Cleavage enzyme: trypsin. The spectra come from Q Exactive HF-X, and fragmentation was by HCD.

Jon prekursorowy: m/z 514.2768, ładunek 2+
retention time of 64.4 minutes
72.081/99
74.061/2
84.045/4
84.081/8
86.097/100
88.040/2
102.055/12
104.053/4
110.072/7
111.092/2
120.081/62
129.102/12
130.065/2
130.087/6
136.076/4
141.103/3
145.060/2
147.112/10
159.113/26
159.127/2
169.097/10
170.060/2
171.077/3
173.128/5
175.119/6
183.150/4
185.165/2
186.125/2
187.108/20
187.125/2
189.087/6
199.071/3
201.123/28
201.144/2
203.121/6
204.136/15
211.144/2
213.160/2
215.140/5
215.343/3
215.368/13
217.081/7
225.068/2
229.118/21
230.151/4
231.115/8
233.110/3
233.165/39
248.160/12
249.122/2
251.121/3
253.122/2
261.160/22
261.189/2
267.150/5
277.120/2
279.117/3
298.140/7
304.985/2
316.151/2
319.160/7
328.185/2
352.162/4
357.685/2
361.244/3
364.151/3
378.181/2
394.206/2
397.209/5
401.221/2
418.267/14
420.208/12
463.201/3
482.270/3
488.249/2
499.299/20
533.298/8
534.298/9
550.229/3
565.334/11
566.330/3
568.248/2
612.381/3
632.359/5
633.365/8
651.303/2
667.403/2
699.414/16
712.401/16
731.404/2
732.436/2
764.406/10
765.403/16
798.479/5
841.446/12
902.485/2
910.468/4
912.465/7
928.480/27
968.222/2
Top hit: VSEFFGLTK
Reliability: firm
Formula: C49H74N10O14; Error: +0.4 ppm; Share of listed intensity explained: 58%; Bonds covered: 8 of 8; Order taken from the database: none
Annotation: y1 (147.112) | y2 (248.160) | y3 (361.244) | y4 (418.267) | y5 (565.334) | y6 (712.401) | y7 (841.446) | y8 (928.480) | b2 (187.108) | b3 (316.151) | y1-H2O (129.102) | y1-NH3 (130.087) | y2-H2O (230.151) | y4-NH3²⁺ (201.123) | y8-H2O (910.468) | b2-H2O (169.097) | b3-H2O (298.140) | a2 (159.113) | internal SE-CO (189.087) | internal SE-H2O (199.071) | internal LT (215.140) | internal SE (217.081) | internal EF-CO (249.122) | internal EF (277.120) | internal SEF (364.151) | imm(V) (72.081) | imm(T) (74.061) | imm(E-H2O) (84.045) | imm(K-NH3) (84.081) | imm(L/I) (86.097) | imm(E) (102.055) | imm(F) (120.081)